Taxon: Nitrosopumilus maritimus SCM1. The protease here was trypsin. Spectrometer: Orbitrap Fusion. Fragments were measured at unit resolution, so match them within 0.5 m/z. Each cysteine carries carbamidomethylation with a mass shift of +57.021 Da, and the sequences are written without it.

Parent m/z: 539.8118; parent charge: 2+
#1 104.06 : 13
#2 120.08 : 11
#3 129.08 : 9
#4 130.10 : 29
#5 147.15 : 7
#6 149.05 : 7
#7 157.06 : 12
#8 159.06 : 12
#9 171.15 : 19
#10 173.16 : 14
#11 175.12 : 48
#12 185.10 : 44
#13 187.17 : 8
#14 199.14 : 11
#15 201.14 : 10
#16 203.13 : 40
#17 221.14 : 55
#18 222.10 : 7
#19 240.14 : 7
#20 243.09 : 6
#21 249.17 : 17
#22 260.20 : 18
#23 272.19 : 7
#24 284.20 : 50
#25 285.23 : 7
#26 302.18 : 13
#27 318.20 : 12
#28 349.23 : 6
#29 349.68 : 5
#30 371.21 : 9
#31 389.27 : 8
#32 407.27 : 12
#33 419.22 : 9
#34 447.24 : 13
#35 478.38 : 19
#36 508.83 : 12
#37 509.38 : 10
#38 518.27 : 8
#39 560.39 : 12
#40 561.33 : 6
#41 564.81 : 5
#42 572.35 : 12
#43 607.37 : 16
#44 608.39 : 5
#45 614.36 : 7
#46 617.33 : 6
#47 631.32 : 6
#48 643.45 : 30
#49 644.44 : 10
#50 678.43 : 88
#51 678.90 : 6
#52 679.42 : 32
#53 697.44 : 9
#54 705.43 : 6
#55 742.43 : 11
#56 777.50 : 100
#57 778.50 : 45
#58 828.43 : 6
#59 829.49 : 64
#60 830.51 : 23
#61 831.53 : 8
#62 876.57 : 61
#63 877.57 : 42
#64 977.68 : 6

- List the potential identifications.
  TTVVAEAFLK
Confidence: 99%

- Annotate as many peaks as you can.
  777.50 y7, 678.43 y6, 876.57 y8, 284.20 b3-H2O, 175.12 a2, 778.50 y7 M+1, 185.10 b2-H2O, 877.57 y8 M+1, 203.13 b2, 130.10 y1-NH3, 478.38 y4, 260.20 y2, 607.37 y5, 302.18 b3, 407.27 y3, 120.08 imm F, 129.08 y1-H2O, 389.27 y3-H2O or y7++, 147.15 y1, 977.68 y9, 243.09 y2-NH3, 608.39 y5 M+1